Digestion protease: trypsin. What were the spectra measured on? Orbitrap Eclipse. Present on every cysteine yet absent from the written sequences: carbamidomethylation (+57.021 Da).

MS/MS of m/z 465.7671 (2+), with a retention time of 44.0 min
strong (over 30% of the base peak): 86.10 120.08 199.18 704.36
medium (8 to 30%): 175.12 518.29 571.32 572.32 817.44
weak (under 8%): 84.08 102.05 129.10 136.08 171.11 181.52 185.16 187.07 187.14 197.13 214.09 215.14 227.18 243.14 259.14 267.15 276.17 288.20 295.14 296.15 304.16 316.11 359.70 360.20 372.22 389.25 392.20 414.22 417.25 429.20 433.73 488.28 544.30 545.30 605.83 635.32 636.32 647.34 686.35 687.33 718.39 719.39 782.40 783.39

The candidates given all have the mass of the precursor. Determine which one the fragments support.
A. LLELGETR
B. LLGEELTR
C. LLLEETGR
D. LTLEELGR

B, peptide LLGEELTR.

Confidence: confident
Labelled peaks: 175.12: y1 +R | 276.17: y2 +T | 389.25: y3 +L | 518.29: y4 +E | 647.34: y5 +E | 704.36: y6 +G | 817.44: y7 +L | 227.18: b2 +LL | 259.14: y2-NH3 | 372.22: y3-NH3 | 686.35: y6-H2O | 687.33: y6-NH3 | 199.18: a2 | 171.11: LG internal | 187.07: GE internal | 187.14: LT-CO internal | 197.13: LT-H2O internal | 215.14: LT internal | 243.14: EL internal | 316.11: GEE internal | 429.20: LGEE internal | 86.10: immonium L/I | 102.05: immonium E